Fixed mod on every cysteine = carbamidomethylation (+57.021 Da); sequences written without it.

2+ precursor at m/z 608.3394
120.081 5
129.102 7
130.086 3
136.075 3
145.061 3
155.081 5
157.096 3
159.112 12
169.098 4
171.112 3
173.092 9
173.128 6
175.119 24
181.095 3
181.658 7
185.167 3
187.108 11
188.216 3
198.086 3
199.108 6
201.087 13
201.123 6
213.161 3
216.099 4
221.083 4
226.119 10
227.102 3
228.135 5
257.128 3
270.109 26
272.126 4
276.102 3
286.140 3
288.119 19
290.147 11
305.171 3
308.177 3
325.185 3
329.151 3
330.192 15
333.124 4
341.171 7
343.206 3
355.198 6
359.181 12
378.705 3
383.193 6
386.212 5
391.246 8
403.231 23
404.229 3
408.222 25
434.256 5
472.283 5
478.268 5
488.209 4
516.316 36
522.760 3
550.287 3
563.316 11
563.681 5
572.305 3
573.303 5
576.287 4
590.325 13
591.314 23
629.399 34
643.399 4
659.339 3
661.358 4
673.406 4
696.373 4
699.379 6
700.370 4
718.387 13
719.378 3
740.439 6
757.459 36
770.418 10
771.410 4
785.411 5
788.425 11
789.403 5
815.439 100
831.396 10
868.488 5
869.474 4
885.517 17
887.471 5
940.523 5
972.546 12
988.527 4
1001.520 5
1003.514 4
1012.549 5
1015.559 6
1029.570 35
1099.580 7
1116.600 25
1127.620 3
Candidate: VSGSQQIILDR 99%
Mods: none
Matched intensity: 36%
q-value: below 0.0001
From protein: UPF0749 protein Rv1823 (Rv1823, P9WFG1)
Residues whose order the peaks leave open: none
Assignments: 159.112 a2; 169.098 b2-H2O; 175.119 y1; 187.108 b2; 226.119 b3-H2O; 290.147 y2; 403.231 y3; 434.256 y7-H2O 2+; 478.268 y8-NH3 2+; 516.316 y4; 550.287 y10-NH3 2+; 629.399 y5; 700.370 b7; 757.459 y6; 868.488 y7-NH3; 885.517 y7; 972.546 y8; 1012.549 y9-NH3; 1029.570 y9; 1099.580 y10-NH3; 1116.600 y10

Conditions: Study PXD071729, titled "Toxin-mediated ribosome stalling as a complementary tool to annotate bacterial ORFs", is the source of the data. Sample from Mycobacterium tuberculosis H37Rv. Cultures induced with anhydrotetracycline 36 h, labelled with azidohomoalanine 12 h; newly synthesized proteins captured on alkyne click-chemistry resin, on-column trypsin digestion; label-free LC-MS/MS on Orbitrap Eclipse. The protein sample was treated with trypsin for digestion. The instrument used was Orbitrap Eclipse.